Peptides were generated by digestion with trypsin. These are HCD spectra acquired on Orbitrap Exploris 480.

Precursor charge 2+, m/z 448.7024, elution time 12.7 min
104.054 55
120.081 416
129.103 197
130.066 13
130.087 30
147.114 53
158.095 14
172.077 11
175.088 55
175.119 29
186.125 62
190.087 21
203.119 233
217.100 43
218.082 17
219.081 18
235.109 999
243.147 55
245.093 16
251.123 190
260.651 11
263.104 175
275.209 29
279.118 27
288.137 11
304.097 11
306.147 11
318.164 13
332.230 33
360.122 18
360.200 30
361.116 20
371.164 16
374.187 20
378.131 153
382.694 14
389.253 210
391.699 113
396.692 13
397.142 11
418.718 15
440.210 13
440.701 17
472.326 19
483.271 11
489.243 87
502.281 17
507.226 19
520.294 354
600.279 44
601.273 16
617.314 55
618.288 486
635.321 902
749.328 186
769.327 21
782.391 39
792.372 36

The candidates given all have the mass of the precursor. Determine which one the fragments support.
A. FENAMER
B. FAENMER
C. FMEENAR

Option C. Matched b and y ions stand at 2 for A, 2 for B and 6 for C.

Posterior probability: 99%
What each peak is:
  175.12 y1+
  360.20 y3+
  489.24 y4+
  618.29 y5+
  749.33 y6+
  279.12 b2+
  158.10 y1-NH3+
  600.28 y5-H2O+
  251.12 a2+
  104.05 immonium M
  120.08 immonium F
Likely interfering peptide: DFDMGGKK [z=2] - y1+ 147.11, b2+ 263.10, y2+ 275.21, y3+ 332.23, b3+ 378.13, y4+ 389.25, y5+ 520.29, y6+ 635.32, y7+ 782.39